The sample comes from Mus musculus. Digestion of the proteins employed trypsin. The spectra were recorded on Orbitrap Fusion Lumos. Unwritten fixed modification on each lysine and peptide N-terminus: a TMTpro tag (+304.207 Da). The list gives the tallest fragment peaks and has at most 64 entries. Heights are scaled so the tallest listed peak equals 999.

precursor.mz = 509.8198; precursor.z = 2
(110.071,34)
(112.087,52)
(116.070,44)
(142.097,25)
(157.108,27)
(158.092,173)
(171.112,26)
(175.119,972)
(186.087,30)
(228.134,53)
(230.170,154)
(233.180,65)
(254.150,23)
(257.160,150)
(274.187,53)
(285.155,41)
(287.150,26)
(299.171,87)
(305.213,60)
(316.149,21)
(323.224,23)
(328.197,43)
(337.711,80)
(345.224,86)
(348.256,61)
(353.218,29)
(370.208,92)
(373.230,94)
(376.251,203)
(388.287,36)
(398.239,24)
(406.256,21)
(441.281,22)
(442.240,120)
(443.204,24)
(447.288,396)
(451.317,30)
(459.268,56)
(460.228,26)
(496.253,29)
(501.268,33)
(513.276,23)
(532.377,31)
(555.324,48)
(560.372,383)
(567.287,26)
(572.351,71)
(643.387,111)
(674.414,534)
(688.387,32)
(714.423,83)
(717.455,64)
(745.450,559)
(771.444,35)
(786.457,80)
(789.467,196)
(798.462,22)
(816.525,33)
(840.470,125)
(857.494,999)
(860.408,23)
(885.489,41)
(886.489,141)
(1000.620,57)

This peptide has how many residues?
It contains 7 residues.

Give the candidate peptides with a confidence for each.
AALNAVR - confident

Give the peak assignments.
  112.087 immonium R-NH3
  157.108 y1-H2O
  158.092 y1-NH3
  171.112 int(AV)
  175.119 y1
  186.087 int(NA)
  228.134 int(LN)
  257.160 y2-NH3
  274.187 y2
  285.155 int(NAV)
  299.171 int(ALN)
  305.213 cleaved tag
  328.197 y3-NH3
  345.224 y3
  348.256 a1
  370.208 int(ALNA)
  376.251 b1
  398.239 int(LNAV)
  442.240 y4-NH3
  447.288 b2
  459.268 y4
  532.377 a3
  555.324 y5-NH3
  560.372 b3
  572.351 y5
  643.387 y6
  674.414 b4
  717.455 a5
  745.450 b5

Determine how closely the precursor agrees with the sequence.
With a calculated m/z of 509.8201, the error comes to -0.5 ppm.